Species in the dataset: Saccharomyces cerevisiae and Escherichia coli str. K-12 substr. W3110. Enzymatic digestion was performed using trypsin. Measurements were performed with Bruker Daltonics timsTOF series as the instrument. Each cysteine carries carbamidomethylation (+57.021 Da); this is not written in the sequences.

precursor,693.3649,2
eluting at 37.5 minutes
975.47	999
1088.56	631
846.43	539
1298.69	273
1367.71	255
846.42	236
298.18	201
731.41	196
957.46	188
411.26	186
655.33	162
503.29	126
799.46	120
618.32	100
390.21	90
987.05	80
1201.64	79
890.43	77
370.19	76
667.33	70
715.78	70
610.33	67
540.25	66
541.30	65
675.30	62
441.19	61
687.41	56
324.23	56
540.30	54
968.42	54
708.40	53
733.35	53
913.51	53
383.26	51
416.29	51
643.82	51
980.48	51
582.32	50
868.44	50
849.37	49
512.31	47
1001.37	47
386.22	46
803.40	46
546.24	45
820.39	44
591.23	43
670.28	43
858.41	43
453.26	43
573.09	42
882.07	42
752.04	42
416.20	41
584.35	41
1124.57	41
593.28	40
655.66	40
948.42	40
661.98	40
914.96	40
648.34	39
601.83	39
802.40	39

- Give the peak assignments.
  975.47: y(9); 1088.56: y(10); 846.43: y(8); 1298.69: y(12); 298.18: b(3); 957.46: y(9)-H2O; 411.26: b(4); 655.33: b(6); 503.29: y(5); 618.32: y(6); 390.21: y(4); 1201.64: y(11); 324.23: internal-PLL; 540.30: b(5); 383.26: a(4); 512.31: a(5)

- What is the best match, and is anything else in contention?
  SPLLEDIDLSGAR
Chance of being right: 0.99

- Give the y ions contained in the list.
  y4, y5, y6, y8, y9, y10, y11 and y12.

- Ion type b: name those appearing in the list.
  b3, b4, b5 and b6.